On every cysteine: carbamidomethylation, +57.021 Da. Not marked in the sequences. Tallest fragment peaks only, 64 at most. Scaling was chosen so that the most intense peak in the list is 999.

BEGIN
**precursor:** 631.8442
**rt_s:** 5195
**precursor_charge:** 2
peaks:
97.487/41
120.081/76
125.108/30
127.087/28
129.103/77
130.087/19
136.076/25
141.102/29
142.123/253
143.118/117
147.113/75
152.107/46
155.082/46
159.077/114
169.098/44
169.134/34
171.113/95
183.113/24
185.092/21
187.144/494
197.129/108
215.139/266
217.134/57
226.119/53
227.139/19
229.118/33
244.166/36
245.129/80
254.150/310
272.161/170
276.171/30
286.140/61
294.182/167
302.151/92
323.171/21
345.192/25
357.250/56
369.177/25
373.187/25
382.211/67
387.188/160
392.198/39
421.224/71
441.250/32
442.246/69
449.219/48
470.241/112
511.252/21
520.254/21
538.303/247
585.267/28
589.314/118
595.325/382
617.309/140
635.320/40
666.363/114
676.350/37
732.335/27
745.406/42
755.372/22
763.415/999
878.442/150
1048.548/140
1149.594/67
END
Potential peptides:
- ITGLDPAGPFFK: 99%
Matched intensity: 83%
Bonds covered: 11 of 11
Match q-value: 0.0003
Order not shown by the fragments: none
Assigned peaks: imm. F (120.081); internal-GP-CO (127.087); y1-H2O (129.103); y1-NH3 (130.087); internal-PA-CO (141.102); internal-GL-CO (143.118); y1 (147.113); internal-GP (155.082); internal-TG (159.077); internal-PA (169.098); internal-GL (171.113); a2 (187.144); b2-H2O (197.129); b2 (215.139); internal-PF-CO (217.134); internal-PAG (226.119); internal-LD (229.118); a3 (244.166); internal-PF (245.129); b3-H2O (254.150); b3 (272.161); y2-H2O (276.171); internal-GLD (286.140); y2 (294.182); internal-GPF (302.151); internal-PAGP (323.171); internal-AGPF (373.187); y7++ (382.211); internal-TGLD (387.188); internal-PFF (392.198); y3 (441.250); internal-GPFF (449.219); internal-PAGPF (470.241); y4 (538.303); y5 (595.325); internal-PAGPFF (617.309); y6 (666.363); y7 (763.415); y8 (878.442); y10 (1048.548); y11 (1149.594)

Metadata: Conditions of this sample: organism: Montipora capitata; material: coral tissue and skeletal matrix. The proteins had been digested by trypsin. Mass spectrometer: Q Exactive. Fragmentation method: HCD.